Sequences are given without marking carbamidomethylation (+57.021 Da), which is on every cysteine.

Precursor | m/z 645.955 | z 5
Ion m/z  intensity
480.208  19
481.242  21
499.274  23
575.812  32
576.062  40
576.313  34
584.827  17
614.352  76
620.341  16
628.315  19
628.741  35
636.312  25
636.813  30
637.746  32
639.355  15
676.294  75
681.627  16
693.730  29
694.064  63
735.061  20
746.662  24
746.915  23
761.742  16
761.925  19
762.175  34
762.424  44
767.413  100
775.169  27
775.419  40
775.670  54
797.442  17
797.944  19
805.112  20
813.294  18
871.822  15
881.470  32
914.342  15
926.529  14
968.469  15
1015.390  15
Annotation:
735.061	y20 3+
767.413	y21 3+ +P
805.112	y22 3+ +L
620.341	y28 5+
926.529	b8
Proposed peptide: KDNKEVVLPPISNRREVDFGPGVGRKGVY (60%); something else (40%)

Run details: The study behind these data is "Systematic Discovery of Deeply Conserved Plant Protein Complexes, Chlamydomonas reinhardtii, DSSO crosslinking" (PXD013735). This one is from Chlamydomonas reinhardtii. Recorded for this sample: run type: fraction series; strain: UTEX 90; material: whole-cell native extract; treatment: DSSO crosslinking (0.5 mM, 1 hour); extract: size exclusion chromatography fraction of native extract; fraction: SEC fraction 14. Enzyme: chymotrypsin. Spectra were recorded on Orbitrap Fusion Lumos using CID fragmentation.